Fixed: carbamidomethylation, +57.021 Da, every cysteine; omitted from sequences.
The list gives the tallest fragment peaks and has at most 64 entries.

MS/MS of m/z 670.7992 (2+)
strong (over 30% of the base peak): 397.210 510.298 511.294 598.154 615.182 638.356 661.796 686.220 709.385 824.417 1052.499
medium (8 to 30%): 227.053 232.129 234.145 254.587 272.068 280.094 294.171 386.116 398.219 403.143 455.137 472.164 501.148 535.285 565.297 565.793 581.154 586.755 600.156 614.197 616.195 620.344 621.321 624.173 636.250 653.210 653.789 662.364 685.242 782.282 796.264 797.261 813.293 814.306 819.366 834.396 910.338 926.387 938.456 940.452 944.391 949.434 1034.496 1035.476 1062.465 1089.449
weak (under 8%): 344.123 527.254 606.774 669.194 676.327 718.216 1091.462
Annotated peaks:
- 234.145: y(2)
- 397.210: y(3)
- 510.298: y(4)
- 638.356: y(5)
- 709.385: y(6)
- 824.417: y(7)
- 938.456: y(8)
- 1052.499: y(9)
- 606.774: y(10)++
- 403.143: b(3)
- 944.391: b(8)
- 620.344: y(5)-H2O
- 621.321: y(5)-NH3
- 1034.496: y(9)-H2O
- 1035.476: y(9)-NH3
- 272.068: b(2)-NH3
- 386.116: b(3)-NH3
- 614.197: b(5)-H2O
- 615.182: b(5)-NH3
- 685.242: b(6)-H2O
- 686.220: b(6)-NH3
- 813.293: b(7)-H2O
- 926.387: b(8)-H2O
- 1089.449: b(9)-H2O
- 661.796: prec-H2O++
- 344.123: internal NND
Peptide call: QCNNDAQLYSK (confidence 0.99)
Formula: C54H85N17O21S
Calculated monoisotopic mass: 1339.5827 Da
Backbone bonds with an ion: 9 of 10
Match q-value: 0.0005

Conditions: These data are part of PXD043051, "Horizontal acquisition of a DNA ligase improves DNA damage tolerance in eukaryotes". Material from Adineta vaga was analysed. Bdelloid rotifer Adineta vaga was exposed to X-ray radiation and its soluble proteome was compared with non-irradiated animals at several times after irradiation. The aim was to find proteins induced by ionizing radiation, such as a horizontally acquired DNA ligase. Proteins were proteolysed with trypsin. Instrument of acquisition: timsTOF Pro.